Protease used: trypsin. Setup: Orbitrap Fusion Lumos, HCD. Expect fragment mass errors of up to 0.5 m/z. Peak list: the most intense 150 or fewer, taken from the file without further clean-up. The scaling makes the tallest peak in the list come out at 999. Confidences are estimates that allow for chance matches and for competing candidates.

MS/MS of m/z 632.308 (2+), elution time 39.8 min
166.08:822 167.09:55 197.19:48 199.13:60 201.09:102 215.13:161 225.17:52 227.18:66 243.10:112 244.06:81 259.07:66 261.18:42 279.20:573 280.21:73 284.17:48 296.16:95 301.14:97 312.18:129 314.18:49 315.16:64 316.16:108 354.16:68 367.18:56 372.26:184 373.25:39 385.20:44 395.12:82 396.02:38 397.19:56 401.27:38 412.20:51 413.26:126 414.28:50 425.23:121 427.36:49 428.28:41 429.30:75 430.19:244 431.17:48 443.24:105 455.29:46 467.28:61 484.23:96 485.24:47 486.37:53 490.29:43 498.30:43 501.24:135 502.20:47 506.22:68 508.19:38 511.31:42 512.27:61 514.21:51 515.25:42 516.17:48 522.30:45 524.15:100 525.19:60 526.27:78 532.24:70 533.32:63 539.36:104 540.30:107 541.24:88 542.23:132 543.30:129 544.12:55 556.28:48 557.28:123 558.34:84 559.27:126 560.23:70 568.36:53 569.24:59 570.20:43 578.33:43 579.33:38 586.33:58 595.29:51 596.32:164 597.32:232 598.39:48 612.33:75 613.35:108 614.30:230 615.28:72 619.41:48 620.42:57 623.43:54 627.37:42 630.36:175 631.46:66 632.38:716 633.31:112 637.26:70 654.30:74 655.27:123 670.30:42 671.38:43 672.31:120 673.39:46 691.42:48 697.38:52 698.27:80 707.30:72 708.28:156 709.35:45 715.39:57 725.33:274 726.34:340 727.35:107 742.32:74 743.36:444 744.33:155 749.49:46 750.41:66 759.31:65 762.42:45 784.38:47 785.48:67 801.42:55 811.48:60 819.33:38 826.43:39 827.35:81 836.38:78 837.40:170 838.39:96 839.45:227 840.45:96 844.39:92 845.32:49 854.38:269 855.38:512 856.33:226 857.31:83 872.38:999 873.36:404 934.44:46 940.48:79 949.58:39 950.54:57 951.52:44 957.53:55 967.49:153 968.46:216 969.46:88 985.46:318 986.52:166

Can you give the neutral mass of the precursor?
1262.601 Da, obtained as 2 × (m/z − 1.00728).

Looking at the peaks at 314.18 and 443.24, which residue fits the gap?
They sit 129.06 apart, and that matches glutamate (E) (residue mass 129.04).

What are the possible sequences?
1. ELAENGEEILF - 0.99

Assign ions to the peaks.
ion	m/z
y1	166.08
a2	215.13
b2-H2O	225.17
b2	243.10
y2-H2O	261.18
y2	279.20
b3-H2O	296.16
b3	314.18
b4-H2O	425.23
b4	443.24
b5-H2O	539.36
b5	557.28
b6-H2O	596.32
b6	614.30
b6 isotope	615.28
b7-H2O	725.33
b7-NH3	726.34
b7-NH3 isotope	727.35
b7	743.36
b7 isotope	744.33
a8	844.39
b8-H2O	854.38
b8-NH3	855.38
b8-NH3 isotope	856.33
b8	872.38
b8 isotope	873.36
y8	950.54
y8 isotope	951.52
b9-H2O	967.49
b9-NH3	968.46
b9-NH3 isotope	969.46
b9	985.46
b9 isotope	986.52

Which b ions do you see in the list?
b2, b3, b4, b5, b6, b7, b8 and b9.

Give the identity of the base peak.
m/z 872.38 represents b8, namely the first 8 residues (ELAENGEE), charge 1+.

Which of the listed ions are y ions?
y1, y2 and y8.

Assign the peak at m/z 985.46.
The ion observed at m/z 985.46 is b9. It represents the first 9 residues (ELAENGEEI), charge 1+.